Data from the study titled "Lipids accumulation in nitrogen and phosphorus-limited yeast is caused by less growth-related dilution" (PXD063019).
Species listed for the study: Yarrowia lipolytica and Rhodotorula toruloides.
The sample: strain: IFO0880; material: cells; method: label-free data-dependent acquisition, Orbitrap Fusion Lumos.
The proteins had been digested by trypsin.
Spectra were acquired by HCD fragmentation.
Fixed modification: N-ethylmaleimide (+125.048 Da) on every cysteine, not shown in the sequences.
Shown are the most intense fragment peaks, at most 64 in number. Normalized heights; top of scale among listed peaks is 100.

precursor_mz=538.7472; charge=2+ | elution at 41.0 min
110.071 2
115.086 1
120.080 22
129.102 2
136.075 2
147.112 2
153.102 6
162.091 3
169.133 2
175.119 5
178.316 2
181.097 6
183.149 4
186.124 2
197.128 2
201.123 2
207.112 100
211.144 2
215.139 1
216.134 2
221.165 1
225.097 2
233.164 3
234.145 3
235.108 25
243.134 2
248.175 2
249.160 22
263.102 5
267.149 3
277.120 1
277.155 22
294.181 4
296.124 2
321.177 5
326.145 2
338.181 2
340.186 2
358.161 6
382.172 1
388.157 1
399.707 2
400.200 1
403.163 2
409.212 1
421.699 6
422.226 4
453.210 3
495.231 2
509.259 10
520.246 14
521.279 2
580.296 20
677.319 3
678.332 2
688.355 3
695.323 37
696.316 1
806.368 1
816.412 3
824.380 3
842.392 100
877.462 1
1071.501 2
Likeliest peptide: SFFDASTSSK
Posterior probability: 0.99
Mods: none | Molecular formula: C47H69N11O18 | Theoretical neutral mass: 1075.4822 Da | Error: -2.2 ppm | Share of listed intensity explained: 69% | Bond coverage: 9 of 9 | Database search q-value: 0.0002 | Order not fixed by the main ion series: none
Fragment ions: [(120.080, "Imm-F"), (129.102, "y1-H2O"), (147.112, "y1"), (207.112, "a2"), (216.134, "y2-H2O"), (234.145, "y2"), (235.108, "b2"), (263.102, "FD internal"), (321.177, "y3"), (382.172, "b3"), (421.699, "y8(2+)"), (422.226, "y4"), (495.231, "y9(2+)"), (509.259, "y5"), (580.296, "y6"), (677.319, "y7-H2O"), (695.323, "y7"), (824.380, "y8-H2O"), (842.392, "y8")]